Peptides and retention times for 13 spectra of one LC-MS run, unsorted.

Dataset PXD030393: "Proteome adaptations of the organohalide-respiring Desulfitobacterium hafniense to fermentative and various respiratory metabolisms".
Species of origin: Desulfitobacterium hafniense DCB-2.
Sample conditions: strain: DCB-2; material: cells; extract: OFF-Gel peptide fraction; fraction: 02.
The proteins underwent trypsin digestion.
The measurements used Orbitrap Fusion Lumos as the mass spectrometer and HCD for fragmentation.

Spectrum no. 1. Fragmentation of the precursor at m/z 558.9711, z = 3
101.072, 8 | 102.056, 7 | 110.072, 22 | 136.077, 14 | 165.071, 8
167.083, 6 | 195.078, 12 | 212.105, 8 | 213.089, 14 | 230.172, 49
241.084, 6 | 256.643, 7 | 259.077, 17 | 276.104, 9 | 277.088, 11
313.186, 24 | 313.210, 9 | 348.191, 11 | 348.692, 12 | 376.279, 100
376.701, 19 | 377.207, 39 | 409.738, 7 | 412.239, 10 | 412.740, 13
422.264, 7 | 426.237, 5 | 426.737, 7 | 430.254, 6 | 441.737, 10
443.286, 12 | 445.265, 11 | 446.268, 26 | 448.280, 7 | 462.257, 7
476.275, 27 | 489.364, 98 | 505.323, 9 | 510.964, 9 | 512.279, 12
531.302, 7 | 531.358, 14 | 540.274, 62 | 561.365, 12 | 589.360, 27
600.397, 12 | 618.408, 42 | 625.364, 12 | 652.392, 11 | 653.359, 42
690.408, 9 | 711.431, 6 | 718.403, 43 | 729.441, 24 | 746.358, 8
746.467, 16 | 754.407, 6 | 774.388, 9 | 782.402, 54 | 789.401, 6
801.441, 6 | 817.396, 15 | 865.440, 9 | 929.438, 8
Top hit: (+229.16)-M(+15.99)YIEM(+15.99)QELK(+229.16) 99%
Peak identities: 101.072 [Imm-Q], 102.056 [Imm-E], 136.077 [Imm-Y], 230.172 [cleaved tag], 259.077 [internal EM(+15.99)-18], 276.104 [internal M(+15.99)Q], 277.088 [internal EM(+15.99)], 376.279 [y1], 377.207 [b1], 476.275 [b2-64], 489.364 [y2], 512.279 [a2], 540.274 [b2], 589.360 [b3-64], 600.397 [y3-18], 618.408 [y3], 625.364 [a3], 653.359 [b3], 718.403 [b4-64], 729.441 [y4-17], 746.467 [y4], 754.407 [a4], 782.402 [b4], 865.440 [b5-64], 929.438 [b5]
Eluted at 75.3 min

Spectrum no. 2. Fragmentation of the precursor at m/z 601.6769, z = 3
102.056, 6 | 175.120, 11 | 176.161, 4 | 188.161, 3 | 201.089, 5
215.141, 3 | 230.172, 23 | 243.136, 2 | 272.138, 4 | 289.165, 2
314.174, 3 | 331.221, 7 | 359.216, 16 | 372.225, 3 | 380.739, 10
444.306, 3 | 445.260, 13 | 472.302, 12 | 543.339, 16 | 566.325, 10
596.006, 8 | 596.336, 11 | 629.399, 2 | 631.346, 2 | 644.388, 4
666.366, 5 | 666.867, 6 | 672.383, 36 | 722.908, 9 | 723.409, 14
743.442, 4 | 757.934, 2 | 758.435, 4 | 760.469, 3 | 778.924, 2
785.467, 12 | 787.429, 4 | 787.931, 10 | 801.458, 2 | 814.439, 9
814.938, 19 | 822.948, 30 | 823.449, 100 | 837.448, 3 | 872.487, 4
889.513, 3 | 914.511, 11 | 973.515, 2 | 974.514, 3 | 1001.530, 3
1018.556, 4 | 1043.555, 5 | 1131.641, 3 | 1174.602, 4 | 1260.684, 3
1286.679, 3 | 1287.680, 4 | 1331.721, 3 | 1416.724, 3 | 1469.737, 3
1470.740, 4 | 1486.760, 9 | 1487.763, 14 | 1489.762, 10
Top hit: (+229.16)-ELAELEENK(+229.16)NR 99%
Peak identities: 102.056 [Imm-E], 175.120 [y1], 201.089 [internal AE], 215.141 [internal EL-28], 230.172 [cleaved tag], 243.136 [internal EL], 272.138 [y2-17], 289.165 [y2], 314.174 [internal LAE], 331.221 [a1], 359.216 [b1], 372.225 [y4-17^2+], 380.739 [y4^2+], 444.306 [a2], 445.260 [y5^2+], 472.302 [b2], 543.339 [b3], 566.325 [y7^2+], 596.006 [parent-17^3+], 596.336 [parent-17^3+ M+1], 629.399 [y3-17], 644.388 [a4], 666.366 [y9^2+], 666.867 [y9^2+ M+1], 672.383 [b4], 722.908 [y10^2+], 723.409 [y10^2+ M+1], 743.442 [y4-17], 757.934 [b9^2+], 758.435 [b9^2+ M+1], 760.469 [y4], 785.467 [b5], 872.487 [y5-17], 889.513 [y5], 914.511 [b6], 1001.530 [y6-17], 1018.556 [y6], 1043.555 [b7], 1131.641 [y7], 1260.684 [y8], 1331.721 [y9]
Eluted at 72.0 min

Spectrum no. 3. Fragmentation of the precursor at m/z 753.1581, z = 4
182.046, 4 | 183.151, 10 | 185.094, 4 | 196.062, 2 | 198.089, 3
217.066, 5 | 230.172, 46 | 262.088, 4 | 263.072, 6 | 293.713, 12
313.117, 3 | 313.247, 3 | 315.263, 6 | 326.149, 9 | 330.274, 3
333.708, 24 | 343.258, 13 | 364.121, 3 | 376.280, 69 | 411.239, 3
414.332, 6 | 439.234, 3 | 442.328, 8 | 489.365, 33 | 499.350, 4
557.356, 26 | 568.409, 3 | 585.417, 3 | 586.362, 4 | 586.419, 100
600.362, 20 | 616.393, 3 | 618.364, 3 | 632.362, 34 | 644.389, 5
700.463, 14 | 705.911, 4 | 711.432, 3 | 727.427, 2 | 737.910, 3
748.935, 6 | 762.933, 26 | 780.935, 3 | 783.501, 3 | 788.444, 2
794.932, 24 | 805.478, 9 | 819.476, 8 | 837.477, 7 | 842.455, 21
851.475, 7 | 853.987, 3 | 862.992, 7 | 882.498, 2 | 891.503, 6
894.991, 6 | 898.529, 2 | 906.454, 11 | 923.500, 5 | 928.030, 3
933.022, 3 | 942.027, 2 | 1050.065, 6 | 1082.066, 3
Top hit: (+229.16)-LVDSM(+15.99)DK(+229.16)PGGNISGTTDM(+15.99)NPIK(+229.16) 99%
Peak identities: 230.172 [cleaved tag], 262.088 [internal M(+15.99)N], 263.072 [internal M(+15.99)D], 293.713 [y3^2+], 315.263 [a1], 326.149 [internal PGGN], 343.258 [b1], 364.121 [internal TDM(+15.99)], 376.280 [y1], 414.332 [a2], 439.234 [internal PGGNI], 442.328 [b2], 489.365 [y2], 557.356 [b3], 568.409 [y3-18], 586.419 [y3], 616.393 [a4], 632.362 [b7^2+], 644.389 [b4], 700.463 [y4], 727.427 [b5-64], 737.910 [b10^2+], 783.501 [y5-64], 794.932 [b11^2+], 842.455 [b6-64], 851.475 [b12^2+], 894.991 [b13^2+], 898.529 [y6-64], 906.454 [b6], 923.500 [b14^2+], 1082.066 [b17^2+]
Eluted at 80.5 min

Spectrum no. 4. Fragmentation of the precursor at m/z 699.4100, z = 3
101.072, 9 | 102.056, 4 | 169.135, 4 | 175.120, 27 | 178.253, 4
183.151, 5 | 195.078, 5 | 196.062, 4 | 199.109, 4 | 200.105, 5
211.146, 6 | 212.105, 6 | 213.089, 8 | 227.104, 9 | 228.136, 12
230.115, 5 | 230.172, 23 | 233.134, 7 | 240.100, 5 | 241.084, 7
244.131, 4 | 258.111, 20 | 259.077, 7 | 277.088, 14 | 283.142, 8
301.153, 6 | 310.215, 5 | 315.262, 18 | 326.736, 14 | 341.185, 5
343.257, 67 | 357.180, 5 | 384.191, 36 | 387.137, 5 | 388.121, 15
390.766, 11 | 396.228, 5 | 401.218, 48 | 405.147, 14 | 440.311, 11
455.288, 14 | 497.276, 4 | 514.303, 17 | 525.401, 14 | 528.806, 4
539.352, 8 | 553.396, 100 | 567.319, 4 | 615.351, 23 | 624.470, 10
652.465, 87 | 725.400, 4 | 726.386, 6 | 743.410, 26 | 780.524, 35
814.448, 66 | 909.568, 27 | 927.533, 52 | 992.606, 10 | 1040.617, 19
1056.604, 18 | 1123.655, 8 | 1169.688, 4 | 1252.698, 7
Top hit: (+229.16)-IPIVQEM(+15.99)ILAQTLPER 99%
Peak identities: 101.072 [Imm-Q], 102.056 [Imm-E], 175.120 [y1], 183.151 [internal PI-28], 199.109 [internal PE-28], 200.105 [internal AQ], 211.146 [internal PI], 212.105 [internal QT-18], 227.104 [internal PE], 228.136 [internal VQ], 230.115 [internal QT], 230.172 [cleaved tag], 240.100 [internal QE-18], 258.111 [internal QE], 259.077 [internal EM(+15.99)-18], 277.088 [internal EM(+15.99)], 283.142 [internal AQT-18], 301.153 [internal AQT], 310.215 [internal PIV], 315.262 [a1], 343.257 [b1], 357.180 [internal VQE], 384.191 [y3-17], 387.137 [internal QEM(+15.99)-18], 401.218 [y3], 405.147 [internal QEM(+15.99)], 440.311 [b2], 497.276 [y4-17], 514.303 [y4], 525.401 [a3], 553.396 [b3], 567.319 [internal PIVQE], 615.351 [y5], 624.470 [a4], 652.465 [b4], 725.400 [y6-18], 726.386 [y6-17], 743.410 [y6], 780.524 [b5], 814.448 [y7], 909.568 [b6], 927.533 [y8], 992.606 [b7-64], 1040.617 [y9], 1056.604 [b7], 1123.655 [y10-64], 1169.688 [b8], 1252.698 [y11-64]
Eluted at 111.8 min

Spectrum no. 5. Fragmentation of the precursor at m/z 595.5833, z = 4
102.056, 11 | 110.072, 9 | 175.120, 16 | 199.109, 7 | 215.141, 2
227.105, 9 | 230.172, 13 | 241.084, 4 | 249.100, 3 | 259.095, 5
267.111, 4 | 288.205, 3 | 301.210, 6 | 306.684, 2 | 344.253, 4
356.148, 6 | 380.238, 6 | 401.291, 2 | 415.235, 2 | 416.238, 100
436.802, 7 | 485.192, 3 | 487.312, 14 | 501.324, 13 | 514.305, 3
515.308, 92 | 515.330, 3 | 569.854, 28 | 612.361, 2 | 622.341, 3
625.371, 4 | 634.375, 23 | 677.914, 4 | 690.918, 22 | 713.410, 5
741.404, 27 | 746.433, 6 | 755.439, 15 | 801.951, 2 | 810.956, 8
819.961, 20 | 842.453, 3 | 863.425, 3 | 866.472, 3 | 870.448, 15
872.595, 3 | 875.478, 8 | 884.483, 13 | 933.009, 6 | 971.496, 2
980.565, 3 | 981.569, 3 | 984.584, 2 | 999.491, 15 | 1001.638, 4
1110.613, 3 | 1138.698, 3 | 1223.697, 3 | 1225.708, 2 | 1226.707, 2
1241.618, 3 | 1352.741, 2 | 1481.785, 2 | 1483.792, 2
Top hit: (+229.16)-ADVPEEELEHEK(+229.16)NILR 99%
Peak identities: 102.056 [Imm-E], 110.072 [Imm-H], 175.120 [y1], 199.109 [internal PE-28], 227.105 [internal PE], 230.172 [cleaved tag], 241.084 [internal EE-18], 249.100 [internal EH-18], 259.095 [internal EE], 267.111 [internal EH], 288.205 [y2], 301.210 [b1], 356.148 [internal PEE], 380.238 [y7^3+], 401.291 [y3], 416.238 [b2], 436.802 [y5^2+], 485.192 [internal PEEE], 487.312 [a3], 501.324 [y6^2+], 515.308 [b3], 515.330 [y4], 569.854 [y7^2+], 612.361 [b4], 622.341 [y13^3+], 625.371 [y8-18^2+], 634.375 [y8^2+], 690.918 [y9^2+], 713.410 [a5], 741.404 [b5], 746.433 [y10-18^2+], 755.439 [y10^2+], 810.956 [y11-18^2+], 819.961 [y11^2+], 842.453 [a6], 870.448 [b6], 872.595 [y5], 875.478 [y12-18^2+], 884.483 [y12^2+], 933.009 [y13^2+], 971.496 [a7], 999.491 [b7], 1001.638 [y6], 1138.698 [y7], 1241.618 [b9]
Eluted at 83.1 min

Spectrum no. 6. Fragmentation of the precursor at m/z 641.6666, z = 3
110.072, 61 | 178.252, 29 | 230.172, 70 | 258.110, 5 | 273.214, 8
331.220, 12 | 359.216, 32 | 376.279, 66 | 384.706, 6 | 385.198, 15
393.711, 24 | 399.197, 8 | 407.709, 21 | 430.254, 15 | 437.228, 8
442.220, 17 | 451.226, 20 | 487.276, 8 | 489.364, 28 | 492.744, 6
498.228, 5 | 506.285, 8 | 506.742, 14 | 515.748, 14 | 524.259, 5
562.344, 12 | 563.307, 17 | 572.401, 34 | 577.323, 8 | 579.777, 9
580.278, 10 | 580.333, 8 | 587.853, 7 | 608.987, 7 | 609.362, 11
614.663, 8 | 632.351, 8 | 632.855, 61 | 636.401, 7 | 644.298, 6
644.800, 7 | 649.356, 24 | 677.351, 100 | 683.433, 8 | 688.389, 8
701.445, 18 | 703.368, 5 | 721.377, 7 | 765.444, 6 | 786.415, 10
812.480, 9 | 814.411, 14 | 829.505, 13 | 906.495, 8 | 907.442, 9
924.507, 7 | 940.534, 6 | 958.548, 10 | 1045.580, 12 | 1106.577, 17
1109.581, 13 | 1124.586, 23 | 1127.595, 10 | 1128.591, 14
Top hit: (+229.16)-EFGNHSEQEM(+15.99)IK(+229.16) 99%
Peak identities: 110.072 [Imm-H], 230.172 [cleaved tag], 258.110 [internal EQ], 331.220 [a1], 359.216 [b1], 376.279 [y1], 399.197 [b5-17^2+], 407.709 [b5^2+], 442.220 [b6-18^2+], 451.226 [b6^2+], 489.364 [y2], 506.285 [b2], 506.742 [b7-18^2+], 515.748 [b7^2+], 563.307 [b3], 572.401 [y3-64], 579.777 [b8^2+], 580.278 [b8^2+ M+1], 636.401 [y3], 644.298 [b9^2+], 644.800 [b9^2+ M+1], 649.356 [a4], 677.351 [b4], 701.445 [y4-64], 765.444 [y4], 786.415 [a5], 814.411 [b5], 829.505 [y5-64], 958.548 [y6-64], 1045.580 [y7-64], 1109.581 [y7]
Eluted at 62.2 min

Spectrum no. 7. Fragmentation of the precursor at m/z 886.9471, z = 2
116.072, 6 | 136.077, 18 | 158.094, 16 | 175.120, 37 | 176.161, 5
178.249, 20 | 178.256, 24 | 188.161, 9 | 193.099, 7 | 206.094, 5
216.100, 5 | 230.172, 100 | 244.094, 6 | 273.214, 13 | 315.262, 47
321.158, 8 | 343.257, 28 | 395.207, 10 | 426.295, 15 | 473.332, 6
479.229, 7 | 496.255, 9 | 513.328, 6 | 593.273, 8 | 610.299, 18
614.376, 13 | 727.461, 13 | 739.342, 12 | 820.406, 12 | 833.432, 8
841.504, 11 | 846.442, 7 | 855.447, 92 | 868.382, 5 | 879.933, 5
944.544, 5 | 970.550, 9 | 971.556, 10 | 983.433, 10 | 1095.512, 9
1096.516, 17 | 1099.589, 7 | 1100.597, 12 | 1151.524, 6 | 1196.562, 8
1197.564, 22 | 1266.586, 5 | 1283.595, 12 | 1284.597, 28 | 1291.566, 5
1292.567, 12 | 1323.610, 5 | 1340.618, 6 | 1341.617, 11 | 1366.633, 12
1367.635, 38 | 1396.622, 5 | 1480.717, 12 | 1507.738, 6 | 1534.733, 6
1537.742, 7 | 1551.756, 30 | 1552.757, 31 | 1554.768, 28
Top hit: (+229.16)-LM(+15.99)STLNEENTGYR 99%
Peak identities: 136.077 [Imm-Y], 158.094 [y1-17], 175.120 [y1], 230.172 [cleaved tag], 315.262 [a1], 321.158 [y2-17], 343.257 [b1], 395.207 [y3], 426.295 [b2-64], 479.229 [y4-17], 496.255 [y4], 513.328 [b3-64], 593.273 [y5-17], 610.299 [y5], 614.376 [b4-64], 727.461 [b5-64], 739.342 [y6], 841.504 [b6-64], 868.382 [y7], 970.550 [b7-64], 971.556 [b7-64 M+1], 1095.512 [y9], 1099.589 [b8-64], 1196.562 [y10], 1283.595 [y11], 1366.633 [y12-64]
Eluted at 70.4 min

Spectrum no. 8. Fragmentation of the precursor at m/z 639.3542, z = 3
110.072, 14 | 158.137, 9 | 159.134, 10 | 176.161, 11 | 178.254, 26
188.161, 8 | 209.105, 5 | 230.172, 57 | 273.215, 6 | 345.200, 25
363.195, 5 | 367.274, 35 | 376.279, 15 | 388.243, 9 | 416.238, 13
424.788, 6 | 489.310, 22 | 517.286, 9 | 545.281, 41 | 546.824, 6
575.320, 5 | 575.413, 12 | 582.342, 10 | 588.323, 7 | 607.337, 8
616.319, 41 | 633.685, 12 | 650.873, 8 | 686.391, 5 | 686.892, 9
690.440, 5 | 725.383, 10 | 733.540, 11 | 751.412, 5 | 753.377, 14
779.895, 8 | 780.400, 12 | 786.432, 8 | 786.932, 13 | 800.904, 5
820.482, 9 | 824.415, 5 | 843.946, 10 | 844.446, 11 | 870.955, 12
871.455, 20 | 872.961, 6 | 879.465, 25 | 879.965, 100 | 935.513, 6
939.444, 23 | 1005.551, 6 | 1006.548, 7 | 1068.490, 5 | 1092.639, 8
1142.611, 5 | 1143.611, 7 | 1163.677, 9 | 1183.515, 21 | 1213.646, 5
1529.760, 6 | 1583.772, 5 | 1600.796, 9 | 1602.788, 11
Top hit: (+229.16)-DAEAHADEDK(+229.16)K(+229.16) 99%
Peak identities: 110.072 [Imm-H], 209.105 [internal AH], 230.172 [cleaved tag], 345.200 [b1], 367.274 [y2^2+], 376.279 [y1], 388.243 [a2], 416.238 [b2], 424.788 [y3^2+], 489.310 [y4^2+], 517.286 [a3], 545.281 [b3], 546.824 [y5^2+], 582.342 [y6^2+], 588.323 [a4], 616.319 [b4], 633.685 [parent-17^3+], 650.873 [y7^2+], 686.391 [y8^2+], 725.383 [a5], 733.540 [y2], 753.377 [b5], 786.432 [y10^2+], 786.932 [y10^2+ M+1], 824.415 [b6], 939.444 [b7], 1068.490 [b8], 1092.639 [y5], 1163.677 [y6], 1183.515 [b9]
Eluted at 48.5 min

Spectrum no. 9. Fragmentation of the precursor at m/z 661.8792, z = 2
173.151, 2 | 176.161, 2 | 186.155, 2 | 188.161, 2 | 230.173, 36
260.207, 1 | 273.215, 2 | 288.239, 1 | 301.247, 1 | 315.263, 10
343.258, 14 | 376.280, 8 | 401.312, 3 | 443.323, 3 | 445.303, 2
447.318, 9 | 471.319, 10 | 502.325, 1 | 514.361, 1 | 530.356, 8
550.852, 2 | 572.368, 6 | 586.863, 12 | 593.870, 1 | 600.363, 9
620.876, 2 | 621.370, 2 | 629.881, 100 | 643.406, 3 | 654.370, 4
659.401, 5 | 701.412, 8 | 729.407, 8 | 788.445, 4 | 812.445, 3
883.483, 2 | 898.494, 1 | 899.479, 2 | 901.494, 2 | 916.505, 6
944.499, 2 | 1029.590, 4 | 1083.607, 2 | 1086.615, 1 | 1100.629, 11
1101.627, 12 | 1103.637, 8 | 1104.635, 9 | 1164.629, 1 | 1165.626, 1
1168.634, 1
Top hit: (+229.16)-LQEEM(+15.99)AK(+229.16) 99%
Peak identities: 230.173 [cleaved tag], 315.263 [a1], 343.258 [b1], 376.280 [y1], 443.323 [a2], 447.318 [y2], 471.319 [b2], 530.356 [y3-64], 572.368 [a3], 600.363 [b3], 629.881 [parent-64^2+], 659.401 [y4-64], 701.412 [a4], 729.407 [b4], 788.445 [y5-64], 812.445 [b5-64], 883.483 [b6-64], 916.505 [y6-64]
Eluted at 60.5 min

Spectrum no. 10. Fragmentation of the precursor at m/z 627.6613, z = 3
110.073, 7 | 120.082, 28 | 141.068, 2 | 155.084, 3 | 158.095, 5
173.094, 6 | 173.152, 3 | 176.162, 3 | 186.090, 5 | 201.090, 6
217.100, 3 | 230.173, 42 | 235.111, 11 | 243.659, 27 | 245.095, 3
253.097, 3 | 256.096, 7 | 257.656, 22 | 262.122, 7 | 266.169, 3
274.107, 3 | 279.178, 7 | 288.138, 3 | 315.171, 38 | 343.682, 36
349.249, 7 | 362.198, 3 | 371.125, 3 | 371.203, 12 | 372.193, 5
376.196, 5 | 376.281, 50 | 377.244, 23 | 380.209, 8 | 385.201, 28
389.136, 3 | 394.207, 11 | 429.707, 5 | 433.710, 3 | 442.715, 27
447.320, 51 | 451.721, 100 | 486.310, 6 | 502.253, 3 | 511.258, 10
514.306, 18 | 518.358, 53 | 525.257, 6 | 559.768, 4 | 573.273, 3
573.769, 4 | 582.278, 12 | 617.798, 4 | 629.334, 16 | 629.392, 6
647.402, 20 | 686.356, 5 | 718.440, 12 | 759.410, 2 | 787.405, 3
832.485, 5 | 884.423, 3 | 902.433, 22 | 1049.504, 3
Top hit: (+229.16)-FHDGTDFNAEAAK(+229.16) 99%
Peak identities: 110.073 [Imm-H], 120.082 [Imm-F], 158.095 [internal NA-28], 173.094 [internal AE-28], 186.090 [internal NA], 201.090 [internal AE], 230.173 [cleaved tag], 253.097 [internal HD], 256.096 [internal DGT-18], 257.656 [b2^2+], 262.122 [internal FN], 274.107 [internal DGT], 315.171 [b3^2+], 343.682 [b4^2+], 349.249 [a1], 376.281 [y1], 377.244 [b1], 385.201 [b5-18^2+], 389.136 [internal DGTD], 394.207 [b5^2+], 442.715 [b6-18^2+], 447.320 [y2], 451.721 [b6^2+], 486.310 [a2], 502.253 [y12^3+], 514.306 [b2], 518.358 [y3], 525.257 [b7^2+], 573.273 [b8-18^2+], 573.769 [b8-17^2+], 582.278 [b8^2+], 617.798 [b9^2+], 629.334 [b3], 629.392 [y4-18], 647.402 [y4], 686.356 [b4], 718.440 [y5], 759.410 [a5], 787.405 [b5], 832.485 [y6], 884.423 [b6-18], 902.433 [b6], 1049.504 [b7]
Eluted at 70.9 min

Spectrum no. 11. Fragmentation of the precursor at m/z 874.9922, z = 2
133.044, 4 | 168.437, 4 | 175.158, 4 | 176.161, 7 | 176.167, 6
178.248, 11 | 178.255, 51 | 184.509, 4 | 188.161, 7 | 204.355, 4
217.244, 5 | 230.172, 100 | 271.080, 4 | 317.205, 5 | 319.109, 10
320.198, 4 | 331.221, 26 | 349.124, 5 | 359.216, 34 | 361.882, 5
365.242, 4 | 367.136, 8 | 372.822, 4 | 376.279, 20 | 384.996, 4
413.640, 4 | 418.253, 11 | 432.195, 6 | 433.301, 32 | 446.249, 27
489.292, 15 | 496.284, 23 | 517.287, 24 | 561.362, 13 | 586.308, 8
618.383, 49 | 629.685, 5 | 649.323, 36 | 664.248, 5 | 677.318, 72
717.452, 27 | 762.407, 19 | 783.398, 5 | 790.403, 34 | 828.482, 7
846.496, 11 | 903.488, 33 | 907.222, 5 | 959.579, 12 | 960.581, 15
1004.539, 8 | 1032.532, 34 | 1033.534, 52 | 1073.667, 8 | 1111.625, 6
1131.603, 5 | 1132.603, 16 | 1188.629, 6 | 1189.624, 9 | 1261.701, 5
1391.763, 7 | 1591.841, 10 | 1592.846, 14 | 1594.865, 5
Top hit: (+229.16)-ESAC(+57.02)ILEVGQGK(+229.16) 99%
Peak identities: 133.044 [Imm-C(cam)], 230.172 [cleaved tag], 319.109 [internal SAC(+57.02)], 331.221 [a1], 359.216 [b1], 376.279 [y1], 418.253 [a2], 432.195 [internal SAC(+57.02)I], 433.301 [y2], 446.249 [b2], 489.292 [a3], 517.287 [b3], 561.362 [y3], 618.383 [y4], 649.323 [a4], 677.318 [b4], 717.452 [y5], 762.407 [a5], 790.403 [b5], 828.482 [y6-18], 846.496 [y6], 903.488 [b6], 959.579 [y7], 1004.539 [a7], 1032.532 [b7], 1131.603 [b8], 1188.629 [b9]
Eluted at 83.2 min

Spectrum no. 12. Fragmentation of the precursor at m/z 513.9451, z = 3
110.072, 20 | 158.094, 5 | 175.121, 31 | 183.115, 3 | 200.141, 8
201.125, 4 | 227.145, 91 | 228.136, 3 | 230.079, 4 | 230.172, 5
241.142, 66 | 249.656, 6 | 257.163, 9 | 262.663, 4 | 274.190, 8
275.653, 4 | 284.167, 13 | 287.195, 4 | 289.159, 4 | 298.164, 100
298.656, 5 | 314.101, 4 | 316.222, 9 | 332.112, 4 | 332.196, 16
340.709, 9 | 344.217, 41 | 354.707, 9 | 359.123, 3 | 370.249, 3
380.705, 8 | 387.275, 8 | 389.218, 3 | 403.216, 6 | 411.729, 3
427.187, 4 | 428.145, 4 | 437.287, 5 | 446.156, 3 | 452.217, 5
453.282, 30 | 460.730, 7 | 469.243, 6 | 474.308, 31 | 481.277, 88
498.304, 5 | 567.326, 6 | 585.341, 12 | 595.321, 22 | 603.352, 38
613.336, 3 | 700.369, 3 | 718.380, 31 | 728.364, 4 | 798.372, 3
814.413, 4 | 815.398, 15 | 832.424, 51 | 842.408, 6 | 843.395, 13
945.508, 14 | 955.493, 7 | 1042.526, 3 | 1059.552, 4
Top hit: (+229.16)-GGHNLNDESLVR 99%
Peak identities: 110.072 [Imm-H], 158.094 [y1-17], 175.121 [y1], 183.115 [internal SL-18], 200.141 [internal NL-28], 201.125 [internal SL], 228.136 [internal NL], 230.079 [internal ND], 230.172 [cleaved tag], 241.142 [b3^2+], 257.163 [y2-17], 274.190 [y2], 287.195 [b1], 289.159 [b4-18^2+], 298.164 [b4^2+], 314.101 [internal DES-18], 316.222 [a2], 332.112 [internal DES], 344.217 [b2], 354.707 [b5^2+], 359.123 [internal NDE], 370.249 [y3-17], 387.275 [y3], 403.216 [b6-17^2+], 411.729 [b6^2+], 446.156 [internal NDES], 453.282 [a3], 460.730 [b7-17^2+], 469.243 [b7^2+], 474.308 [y4], 481.277 [b3], 567.326 [a4], 585.341 [y5-18], 595.321 [b4], 603.352 [y5], 700.369 [y6-18], 718.380 [y6], 814.413 [y7-18], 815.398 [y7-17], 832.424 [y7], 945.508 [y8], 1042.526 [y9-17], 1059.552 [y9]
Eluted at 57.4 min

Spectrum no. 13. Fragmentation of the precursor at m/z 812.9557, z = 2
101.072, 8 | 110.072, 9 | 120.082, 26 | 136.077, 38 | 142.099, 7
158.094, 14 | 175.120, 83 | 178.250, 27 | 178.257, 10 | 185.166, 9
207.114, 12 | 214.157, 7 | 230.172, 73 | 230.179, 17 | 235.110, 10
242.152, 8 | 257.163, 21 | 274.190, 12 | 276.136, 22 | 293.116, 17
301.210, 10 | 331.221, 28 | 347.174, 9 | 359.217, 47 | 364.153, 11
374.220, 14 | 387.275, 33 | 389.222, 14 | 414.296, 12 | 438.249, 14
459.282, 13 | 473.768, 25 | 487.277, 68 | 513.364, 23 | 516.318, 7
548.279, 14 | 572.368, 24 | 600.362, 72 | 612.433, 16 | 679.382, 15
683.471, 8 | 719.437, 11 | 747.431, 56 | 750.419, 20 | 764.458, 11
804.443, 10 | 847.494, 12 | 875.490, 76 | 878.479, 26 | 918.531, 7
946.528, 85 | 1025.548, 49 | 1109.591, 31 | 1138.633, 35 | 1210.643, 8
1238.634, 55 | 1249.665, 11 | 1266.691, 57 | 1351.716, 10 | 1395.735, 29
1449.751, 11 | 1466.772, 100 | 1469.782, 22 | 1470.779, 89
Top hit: (+229.16)-EQLFQAYEIVR 99%
Peak identities: 101.072 [Imm-Q], 120.082 [Imm-F], 136.077 [Imm-Y], 158.094 [y1-17], 175.120 [y1], 207.114 [internal AY-28], 214.157 [internal QL-28], 230.172 [cleaved tag], 235.110 [internal AY], 242.152 [internal QL], 257.163 [y2-17], 274.190 [y2], 276.136 [internal FQ], 293.116 [internal YE], 331.221 [a1], 347.174 [internal FQA], 359.217 [b1], 364.153 [internal AYE], 387.275 [y3], 389.222 [internal QLF], 459.282 [a2], 487.277 [b2], 516.318 [y4], 572.368 [a3], 600.362 [b3], 679.382 [y5], 719.437 [a4], 747.431 [b4], 750.419 [y6], 804.443 [parent-17^2+], 847.494 [a5], 875.490 [b5], 878.479 [y7], 918.531 [a6], 946.528 [b6], 1025.548 [y8], 1109.591 [b7], 1138.633 [y9], 1210.643 [a8], 1238.634 [b8], 1249.665 [y10-17], 1266.691 [y10], 1351.716 [b9]
Eluted at 99.5 min